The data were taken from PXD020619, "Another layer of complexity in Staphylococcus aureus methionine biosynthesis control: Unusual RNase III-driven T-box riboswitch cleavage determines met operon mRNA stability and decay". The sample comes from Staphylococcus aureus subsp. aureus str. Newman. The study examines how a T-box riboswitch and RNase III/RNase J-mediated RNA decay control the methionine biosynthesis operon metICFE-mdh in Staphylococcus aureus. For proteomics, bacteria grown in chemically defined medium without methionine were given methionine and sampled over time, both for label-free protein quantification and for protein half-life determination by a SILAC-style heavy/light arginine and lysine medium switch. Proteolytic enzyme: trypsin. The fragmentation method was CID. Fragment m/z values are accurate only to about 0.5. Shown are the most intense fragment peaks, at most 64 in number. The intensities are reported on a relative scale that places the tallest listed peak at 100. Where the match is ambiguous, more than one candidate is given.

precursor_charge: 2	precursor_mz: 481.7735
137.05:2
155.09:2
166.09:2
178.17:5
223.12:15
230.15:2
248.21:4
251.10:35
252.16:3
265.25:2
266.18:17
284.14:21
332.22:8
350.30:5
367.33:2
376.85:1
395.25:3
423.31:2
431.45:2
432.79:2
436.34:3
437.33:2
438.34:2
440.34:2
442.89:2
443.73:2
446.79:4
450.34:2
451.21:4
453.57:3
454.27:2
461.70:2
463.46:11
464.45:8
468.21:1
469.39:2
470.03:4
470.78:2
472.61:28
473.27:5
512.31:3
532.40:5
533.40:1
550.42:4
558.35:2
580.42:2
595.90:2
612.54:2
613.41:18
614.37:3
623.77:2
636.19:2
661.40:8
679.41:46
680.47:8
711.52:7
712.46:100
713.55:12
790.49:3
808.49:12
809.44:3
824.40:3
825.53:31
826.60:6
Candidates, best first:
1. HLVTVEEK[+8.0142] (confidence 0.99)
Chemical formula: C36[13C]6H71N9[15N]2O14 | Calculated mass: 961.5324 Da | Precursor error: +0.1 ppm | Species: Staphylococcus aureus | Residues the ladder does not order: none
Identified fragments: 223.12: a2, 251.10: b2, 266.18: y2-H2O, 284.14: y2, 332.22: b3-H2O, 350.30: b3, 395.25: y3-H2O, 451.21: b4, 472.61: parent-H2O 2+, 512.31: y4, 532.40: b5-H2O, 533.40: b5-H2O isotope, 550.42: b5, 613.41: y5, 614.37: y5 isotope, 661.40: b6-H2O, 679.41: b6, 680.47: b6 isotope, 712.46: y6, 713.55: y6 isotope, 790.49: b7-H2O, 808.49: b7, 809.44: b7 isotope, 825.53: y7, 826.60: y7 isotope